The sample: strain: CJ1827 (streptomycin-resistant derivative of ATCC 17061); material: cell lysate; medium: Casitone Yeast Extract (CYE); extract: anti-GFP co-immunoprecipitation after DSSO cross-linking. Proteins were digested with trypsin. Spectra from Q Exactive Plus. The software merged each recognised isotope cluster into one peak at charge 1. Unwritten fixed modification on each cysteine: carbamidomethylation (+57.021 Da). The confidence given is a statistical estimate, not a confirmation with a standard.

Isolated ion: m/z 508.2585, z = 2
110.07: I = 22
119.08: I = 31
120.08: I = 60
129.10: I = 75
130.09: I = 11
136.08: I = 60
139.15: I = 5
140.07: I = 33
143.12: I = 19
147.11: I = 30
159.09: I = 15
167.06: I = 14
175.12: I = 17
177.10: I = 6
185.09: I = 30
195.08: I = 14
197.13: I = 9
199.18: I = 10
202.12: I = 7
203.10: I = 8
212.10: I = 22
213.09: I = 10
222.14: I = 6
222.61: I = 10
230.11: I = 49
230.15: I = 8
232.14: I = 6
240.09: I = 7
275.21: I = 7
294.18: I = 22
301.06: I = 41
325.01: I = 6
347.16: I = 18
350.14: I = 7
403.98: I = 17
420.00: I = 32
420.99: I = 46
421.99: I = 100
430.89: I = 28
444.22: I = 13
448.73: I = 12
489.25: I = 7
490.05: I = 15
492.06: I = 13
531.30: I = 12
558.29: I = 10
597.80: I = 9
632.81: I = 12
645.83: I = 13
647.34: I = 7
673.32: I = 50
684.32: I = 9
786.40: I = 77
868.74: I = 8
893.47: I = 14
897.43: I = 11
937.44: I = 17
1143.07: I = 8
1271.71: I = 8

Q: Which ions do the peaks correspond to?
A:
mz,ion
120.08,imm F
129.10,y1-H2O+
130.09,y1-NH3+
136.08,imm Y
147.11,y1+
202.12,a2+
212.10,b2-H2O+
213.09,b2-NH3+
230.11,b2+
294.18,y2+
448.73,y7-H2O++
558.29,y4+
673.32,y5+
786.40,y6+
897.43,y7-NH3+

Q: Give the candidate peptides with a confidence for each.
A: TQIDTYFK
Reliability: 0.99

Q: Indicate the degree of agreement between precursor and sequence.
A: With a calculated m/z of 508.2584, the error comes to +0.2 ppm.

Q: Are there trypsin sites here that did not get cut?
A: No missed sites.